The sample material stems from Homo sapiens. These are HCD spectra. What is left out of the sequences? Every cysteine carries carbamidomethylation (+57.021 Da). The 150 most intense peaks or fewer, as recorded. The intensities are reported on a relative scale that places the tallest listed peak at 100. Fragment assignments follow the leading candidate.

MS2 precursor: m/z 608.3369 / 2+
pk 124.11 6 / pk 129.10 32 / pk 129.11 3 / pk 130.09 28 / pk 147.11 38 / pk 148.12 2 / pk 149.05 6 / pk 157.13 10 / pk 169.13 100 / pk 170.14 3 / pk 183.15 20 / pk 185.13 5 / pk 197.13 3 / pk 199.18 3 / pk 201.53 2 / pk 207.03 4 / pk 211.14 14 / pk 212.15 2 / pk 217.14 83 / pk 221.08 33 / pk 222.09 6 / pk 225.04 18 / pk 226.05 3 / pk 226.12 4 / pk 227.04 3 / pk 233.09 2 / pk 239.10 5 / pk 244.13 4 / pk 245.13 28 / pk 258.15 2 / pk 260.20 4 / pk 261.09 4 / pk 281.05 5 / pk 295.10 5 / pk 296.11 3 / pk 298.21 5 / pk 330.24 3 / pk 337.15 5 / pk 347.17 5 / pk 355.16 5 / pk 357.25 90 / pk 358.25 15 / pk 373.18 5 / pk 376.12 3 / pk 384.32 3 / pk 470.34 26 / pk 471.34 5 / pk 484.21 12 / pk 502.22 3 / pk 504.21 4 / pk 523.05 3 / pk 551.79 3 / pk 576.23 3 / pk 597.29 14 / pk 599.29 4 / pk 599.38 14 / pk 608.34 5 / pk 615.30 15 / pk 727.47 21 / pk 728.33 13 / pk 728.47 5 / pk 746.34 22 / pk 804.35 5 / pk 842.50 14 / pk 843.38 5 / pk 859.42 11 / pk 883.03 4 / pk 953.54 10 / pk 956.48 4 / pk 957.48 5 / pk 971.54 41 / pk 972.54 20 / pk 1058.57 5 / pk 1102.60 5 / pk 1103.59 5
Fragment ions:
147.11 → y_1 +K
260.20 → y_2 +I
357.25 → y_3 +P
470.34 → y_4 +I
599.38 → y_5 +E
727.47 → y_6 +K
842.50 → y_7 +D
971.54 → y_8 +E
1102.60 → y_9 +M
551.79 → y_9++
245.13 → b_2 +IM
746.34 → b_6
859.42 → b_7 +I
956.48 → b_8 +P
129.10 → y_1-H2O
130.09 → y_1-NH3
953.54 → y_8-H2O
599.29 → b_5-H2O
728.33 → b_6-H2O
217.14 → a_2
608.34 → parent++
183.15 → int(IP-CO)
211.14 → int(IP)
233.09 → int(ME-CO)
244.13 → int(DK)
258.15 → int(KE)
261.09 → int(ME)
355.16 → int(EDK-H2O)
373.18 → int(EDK)
376.12 → int(MED)
502.22 → int(EDKE)
504.21 → int(MEDK)
148.12 → y_1 M+1
212.15 → int(IP) M+1
358.25 → y_3 M+1
471.34 → y_4 M+1
728.47 → y_6 M+1
972.54 → y_8 M+1
1103.59 → y_9 M+1
First choice: IMEDKEIPIK (firm)
Modified residues: none
Chemical formula: C54H94N12O17S
Error: +1.0 ppm
Intensity explained: 66%
Backbone bonds with an ion: 9 of 9
Source protein: E3 ubiquitin-protein ligase SH3RF2 (SH3RF2, Q8TEC5)
Order not shown by the fragments: none